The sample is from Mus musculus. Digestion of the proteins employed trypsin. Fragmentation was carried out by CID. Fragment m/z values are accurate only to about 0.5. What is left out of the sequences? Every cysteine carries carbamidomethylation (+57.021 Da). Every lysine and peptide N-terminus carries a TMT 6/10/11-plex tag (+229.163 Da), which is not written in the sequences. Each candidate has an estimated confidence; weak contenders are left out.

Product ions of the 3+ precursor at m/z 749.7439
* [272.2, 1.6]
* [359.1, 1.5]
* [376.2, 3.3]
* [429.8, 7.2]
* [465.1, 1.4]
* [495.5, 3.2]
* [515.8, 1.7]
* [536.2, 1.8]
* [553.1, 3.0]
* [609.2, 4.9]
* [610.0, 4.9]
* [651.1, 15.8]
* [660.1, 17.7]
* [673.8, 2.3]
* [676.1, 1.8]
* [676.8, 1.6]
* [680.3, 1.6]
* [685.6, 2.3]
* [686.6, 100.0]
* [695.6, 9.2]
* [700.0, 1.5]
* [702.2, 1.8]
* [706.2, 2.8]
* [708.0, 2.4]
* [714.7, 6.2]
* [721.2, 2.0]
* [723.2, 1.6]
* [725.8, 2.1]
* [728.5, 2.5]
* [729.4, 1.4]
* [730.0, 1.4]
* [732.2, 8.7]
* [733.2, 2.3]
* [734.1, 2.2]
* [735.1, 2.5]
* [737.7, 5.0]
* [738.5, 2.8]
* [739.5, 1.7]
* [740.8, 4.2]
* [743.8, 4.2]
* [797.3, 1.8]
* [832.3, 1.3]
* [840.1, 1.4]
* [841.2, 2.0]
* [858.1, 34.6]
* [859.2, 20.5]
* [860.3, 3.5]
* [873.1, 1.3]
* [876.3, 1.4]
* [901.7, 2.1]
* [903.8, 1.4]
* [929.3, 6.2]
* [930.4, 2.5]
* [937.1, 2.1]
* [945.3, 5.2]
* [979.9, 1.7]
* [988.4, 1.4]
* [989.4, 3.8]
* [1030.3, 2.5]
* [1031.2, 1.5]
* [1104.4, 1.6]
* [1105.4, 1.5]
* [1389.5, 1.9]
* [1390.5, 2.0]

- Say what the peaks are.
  {"y8": 858.1, "y9 +A": 929.3, "y10 +T": 1030.3, "y13 2+ +IDL": 686.6, "y14 2+ +G": 714.7, "b4": 706.2, "b7 +LGI": 989.4, "b9 2+ +DL": 609.2, "b10 2+ +T": 660.1, "b11 2+ +A": 695.6, "b10-H2O 2+ or b10-NH3 2+": 651.1, "y8 M+1": 859.2, "y9 M+1": 930.4, "y10 M+1": 1031.2}

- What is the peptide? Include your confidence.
  LYSLLGIDLTAPSNNSSPR (secure)

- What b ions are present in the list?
  b4, b7, b9, b10 and b11.

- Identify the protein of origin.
  Protein strawberry notch homolog 1 (Sbno1, Q689Z5), residues 675 to 693.

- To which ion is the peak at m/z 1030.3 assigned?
  The annotation at m/z 1030.3 is y10, which stands for the last 10 residues (TAPSNNSSPR), charge 1+.